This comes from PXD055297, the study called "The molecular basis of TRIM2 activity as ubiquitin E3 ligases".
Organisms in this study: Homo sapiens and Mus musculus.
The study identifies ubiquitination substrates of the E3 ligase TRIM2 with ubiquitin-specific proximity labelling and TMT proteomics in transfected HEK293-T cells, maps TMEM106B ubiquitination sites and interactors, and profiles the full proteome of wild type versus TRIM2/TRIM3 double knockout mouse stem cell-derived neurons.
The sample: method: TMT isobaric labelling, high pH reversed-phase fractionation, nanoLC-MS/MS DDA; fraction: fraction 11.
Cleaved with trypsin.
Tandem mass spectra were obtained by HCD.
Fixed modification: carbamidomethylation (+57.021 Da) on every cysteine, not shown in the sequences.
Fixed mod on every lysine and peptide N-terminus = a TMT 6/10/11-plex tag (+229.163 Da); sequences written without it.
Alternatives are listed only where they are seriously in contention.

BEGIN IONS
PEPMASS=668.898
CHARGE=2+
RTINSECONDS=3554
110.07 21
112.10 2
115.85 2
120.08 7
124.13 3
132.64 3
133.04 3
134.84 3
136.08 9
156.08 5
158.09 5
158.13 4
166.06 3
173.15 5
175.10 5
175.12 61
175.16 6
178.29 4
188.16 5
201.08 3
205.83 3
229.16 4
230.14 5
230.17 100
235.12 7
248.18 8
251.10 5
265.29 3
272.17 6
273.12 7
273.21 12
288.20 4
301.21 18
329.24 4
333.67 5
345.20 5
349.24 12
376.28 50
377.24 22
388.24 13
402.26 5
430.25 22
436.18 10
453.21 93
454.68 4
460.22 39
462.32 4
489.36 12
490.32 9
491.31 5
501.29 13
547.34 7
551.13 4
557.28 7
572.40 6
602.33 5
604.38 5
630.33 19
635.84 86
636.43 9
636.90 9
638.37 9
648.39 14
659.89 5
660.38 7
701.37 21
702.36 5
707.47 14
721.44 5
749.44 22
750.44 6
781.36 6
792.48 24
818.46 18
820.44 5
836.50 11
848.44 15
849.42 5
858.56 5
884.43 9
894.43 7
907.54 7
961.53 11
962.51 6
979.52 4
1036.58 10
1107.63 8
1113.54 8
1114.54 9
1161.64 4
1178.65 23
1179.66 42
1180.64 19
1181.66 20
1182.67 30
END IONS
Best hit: AEAEAFLK (99%)
Modified residues: only the fixed ones
Intensity explained: 30%
Cleavages seen: 7 of 7
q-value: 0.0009
Peak annotations:
m/z 376.28: y1
m/z 489.36: y2
m/z 636.43: y3
m/z 707.47: y4
m/z 836.50: y5
m/z 907.54: y6
m/z 1036.58: y7
m/z 301.21: b1
m/z 430.25: b2
m/z 501.29: b3
m/z 630.33: b4
m/z 701.37: b5
m/z 848.44: b6
m/z 961.53: b7
m/z 273.21: a1
m/z 402.26: a2
m/z 602.33: a4
m/z 820.44: a6
m/z 659.89: prec-H2O^2
m/z 660.38: prec-NH3^2
m/z 120.08: imm F
m/z 230.17: whole tag